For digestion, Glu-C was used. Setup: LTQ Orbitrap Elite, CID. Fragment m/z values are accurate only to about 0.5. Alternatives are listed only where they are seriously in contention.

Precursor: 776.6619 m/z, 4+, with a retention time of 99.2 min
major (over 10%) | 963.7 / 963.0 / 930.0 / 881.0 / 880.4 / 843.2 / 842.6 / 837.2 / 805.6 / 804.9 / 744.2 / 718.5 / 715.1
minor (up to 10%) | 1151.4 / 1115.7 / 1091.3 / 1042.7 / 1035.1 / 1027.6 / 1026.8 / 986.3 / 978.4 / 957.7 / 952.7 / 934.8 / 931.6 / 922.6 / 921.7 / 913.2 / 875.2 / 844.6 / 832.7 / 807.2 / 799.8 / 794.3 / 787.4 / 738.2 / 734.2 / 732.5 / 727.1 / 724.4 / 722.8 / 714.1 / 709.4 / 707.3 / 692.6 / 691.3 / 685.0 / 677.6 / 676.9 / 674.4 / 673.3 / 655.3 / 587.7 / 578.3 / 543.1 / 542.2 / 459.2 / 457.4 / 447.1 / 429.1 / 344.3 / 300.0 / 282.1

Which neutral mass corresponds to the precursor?
3102.618 Da; that is (m/z − 1.00728) times 4.

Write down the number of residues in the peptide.
27 residues long.

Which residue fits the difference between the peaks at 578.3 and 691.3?
That is a gap of 113.0, so it matches leucine or isoleucine (L/I) (residue mass 113.1).

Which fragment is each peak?
843.2 = y22^3+, 930.0 = y24^3+, 805.6 = y21^3+, 744.2 = y19^3+, 880.4 = y14^2+, 715.1 = y18^3+, 837.2 = y22-H2O^3+ or y22-NH3^3+, 447.1 = b4-H2O, 459.2 = y4, 300.0 = b3-H2O, 691.3 = b6, 578.3 = b5, 787.4 = y7

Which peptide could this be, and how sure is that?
{"DTTFIIIASNGPDVMRWRKDKTVPLTE": "secure"}

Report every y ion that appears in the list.
y4, y7, y14, y18, y19, y21, y22 and y24.